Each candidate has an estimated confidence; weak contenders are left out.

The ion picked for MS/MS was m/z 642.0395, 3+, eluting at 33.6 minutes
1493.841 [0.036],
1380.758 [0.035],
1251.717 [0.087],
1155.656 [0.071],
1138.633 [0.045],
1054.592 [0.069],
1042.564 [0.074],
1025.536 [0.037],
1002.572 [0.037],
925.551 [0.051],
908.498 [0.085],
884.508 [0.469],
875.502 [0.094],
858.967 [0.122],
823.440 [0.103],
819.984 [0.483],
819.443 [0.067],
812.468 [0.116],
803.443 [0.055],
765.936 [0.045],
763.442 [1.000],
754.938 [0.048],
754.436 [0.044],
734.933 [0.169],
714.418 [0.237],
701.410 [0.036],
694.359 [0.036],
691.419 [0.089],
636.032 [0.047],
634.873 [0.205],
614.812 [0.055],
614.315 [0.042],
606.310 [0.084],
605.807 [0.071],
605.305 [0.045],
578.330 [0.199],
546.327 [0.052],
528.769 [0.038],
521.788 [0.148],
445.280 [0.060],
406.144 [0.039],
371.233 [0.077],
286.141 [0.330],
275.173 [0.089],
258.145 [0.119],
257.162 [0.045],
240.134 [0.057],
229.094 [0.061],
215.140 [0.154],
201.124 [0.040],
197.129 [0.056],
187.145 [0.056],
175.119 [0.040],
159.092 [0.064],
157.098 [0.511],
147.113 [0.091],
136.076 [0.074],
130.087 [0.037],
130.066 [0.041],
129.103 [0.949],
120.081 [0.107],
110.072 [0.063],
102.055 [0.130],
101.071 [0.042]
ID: GVEIGSLLLGRDPATGLQK [99%]
Mods: none | Molecular formula: C84H146N24O27 | Calculated monoisotopic mass: 1923.0789 Da | Precursor mass error: +9.2 ppm | Intensity explained: 75% | Cleavages seen: 13 of 18 | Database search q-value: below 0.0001 | Source protein: Tryptophanase (tnaA, Q729Z3) | Location: 383-401 | Species: Nitratidesulfovibrio vulgaris
Annotation: 147.113 is y1, 275.173 is y2, 445.280 is y4, 546.327 is y5, 714.418 is y7, 1042.564 is y10, 521.788 is y10^2+, 1155.656 is y11, 578.330 is y11^2+, 634.873 is y12^2+, 691.419 is y13^2+, 734.933 is y14^2+, 763.442 is y15^2+, 819.984 is y16^2+, 884.508 is y17^2+, 157.098 is b2, 286.141 is b3, 130.087 is y1-NH3, 257.162 is y2-H2O, 371.233 is y3-NH3, 1025.536 is y10-NH3, 1138.633 is y11-NH3, 1251.717 is y12-NH3, 754.436 is y15-H2O^2+, 875.502 is y17-H2O^2+, 129.103 is a2, 258.145 is a3, 636.032 is prec-H2O^3+, 201.124 is internal SL, 101.071 is imm Q, 102.055 is imm E, 754.938 is y15-H2O^2+ M+1

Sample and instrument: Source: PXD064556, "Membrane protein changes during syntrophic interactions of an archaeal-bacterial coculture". Organisms in this study: Nitratidesulfovibrio vulgaris str. Hildenborough and Methanococcus maripaludis S2. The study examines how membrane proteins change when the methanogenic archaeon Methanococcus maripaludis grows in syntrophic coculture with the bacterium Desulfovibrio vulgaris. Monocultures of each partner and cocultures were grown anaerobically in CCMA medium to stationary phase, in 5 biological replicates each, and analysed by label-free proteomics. The sample: material: whole cells; medium: CCMA medium, anaerobic, 37 °C; time: stationary phase. enzyme=trypsin. Mass spectrometer: Orbitrap Exploris 480. Fragmentation method: HCD.